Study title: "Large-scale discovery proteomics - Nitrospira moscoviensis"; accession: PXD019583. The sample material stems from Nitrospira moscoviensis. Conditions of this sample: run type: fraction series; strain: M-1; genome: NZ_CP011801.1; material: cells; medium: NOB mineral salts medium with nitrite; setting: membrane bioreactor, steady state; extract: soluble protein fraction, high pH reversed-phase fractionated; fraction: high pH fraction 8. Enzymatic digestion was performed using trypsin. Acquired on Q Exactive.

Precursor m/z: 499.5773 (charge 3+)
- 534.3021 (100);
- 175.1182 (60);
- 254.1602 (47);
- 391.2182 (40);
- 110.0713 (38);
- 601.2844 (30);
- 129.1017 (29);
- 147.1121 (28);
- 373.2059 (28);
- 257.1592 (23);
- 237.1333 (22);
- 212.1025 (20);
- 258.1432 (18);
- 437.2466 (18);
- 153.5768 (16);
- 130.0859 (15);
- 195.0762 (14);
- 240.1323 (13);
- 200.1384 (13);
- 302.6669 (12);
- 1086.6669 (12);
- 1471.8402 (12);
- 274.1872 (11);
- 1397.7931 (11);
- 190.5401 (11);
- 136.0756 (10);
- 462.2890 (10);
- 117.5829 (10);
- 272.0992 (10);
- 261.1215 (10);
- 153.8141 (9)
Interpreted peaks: 175.1182: y1 +R, 274.1872: y2 +V, 437.2466: y3 +Y, 534.3021: y4 +P, 254.1602: b2 +RP, 391.2182: b3 +H, 302.6669: b5++ +VN, 257.1592: y2-NH3, 237.1333: b2-NH3, 373.2059: b3-H2O, 261.1215: internal PY, 110.0713: immonium H, 136.0756: immonium Y
Sequence: RPHVNEDDPYVR
Match confidence: 99%
Modified residues: none | Backbone bonds with an ion: 7 of 11 | Source protein: Ribonuclease VapC (vapC, A0A0K2GIF1) | Residues: 16-27 | Taxon: Nitrospira moscoviensis | Observed mass: 1495.710 Da | Stretches of unproven order: R1-P2, V4-N5, E6-D8